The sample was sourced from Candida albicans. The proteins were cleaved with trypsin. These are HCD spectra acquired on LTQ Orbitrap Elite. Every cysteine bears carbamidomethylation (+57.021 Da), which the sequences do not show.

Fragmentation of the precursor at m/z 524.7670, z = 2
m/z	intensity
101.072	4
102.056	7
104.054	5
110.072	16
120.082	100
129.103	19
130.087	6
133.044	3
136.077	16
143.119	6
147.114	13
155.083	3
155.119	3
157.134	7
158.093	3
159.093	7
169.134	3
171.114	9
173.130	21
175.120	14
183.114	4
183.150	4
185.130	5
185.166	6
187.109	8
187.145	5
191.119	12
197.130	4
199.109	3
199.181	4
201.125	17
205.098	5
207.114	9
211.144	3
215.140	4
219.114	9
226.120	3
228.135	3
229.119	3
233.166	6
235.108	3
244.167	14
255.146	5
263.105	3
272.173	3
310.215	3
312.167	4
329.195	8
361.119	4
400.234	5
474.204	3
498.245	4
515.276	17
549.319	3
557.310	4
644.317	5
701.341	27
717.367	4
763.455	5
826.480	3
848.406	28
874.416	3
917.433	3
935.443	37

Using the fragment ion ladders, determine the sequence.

Precursor neutral mass is 1047.519 Da (m/z 524.7670, charge state 2+).

y series read C-terminus first; origin at water plus a proton (19.018):
y1 175.120: +156.102 = R
y2 272.173: +97.053 = P
y3 329.195: +57.022 = G
y4 515.276: +186.081 = W
y5 644.317: +129.041 = E
y6 701.341: +57.024 = G
y7 848.406: +147.065 = F
y8 935.443: +87.037 = S
Difference between MH+ and the last y ion: 113.08 = L/I

From a start of one proton (1.007), the b ions read from the N-terminal end:
b2 201.125: +200.118 = tentatively L/I + S, or T + V, order unknown
b 874.416: +673.291 = an unassigned stretch
Subtract the last b ion from the whole peptide (MH+, less water): 156.10 = R

For the matched peptide, ISFGEWGPR, the calculated mass is 1047.514 Da. Note that the steps do not separate L from I.

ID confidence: secure, 99%
Peak identities: 175.12 y1; 272.17 y2; 329.20 y3; 515.28 y4; 644.32 y5; 701.34 y6; 848.41 y7; 935.44 y8; 201.13 b2; 874.42 b8; 158.09 y1-NH3; 255.15 y2-NH3; 312.17 y3-NH3; 498.25 y4-NH3; 917.43 y8-H2O; 183.11 b2-H2O; 173.13 a2; 155.08 internal GP; 205.10 internal FG; 207.11 internal SF-CO; 235.11 internal SF; 102.06 imm. E; 120.08 imm. F; 159.09 imm. W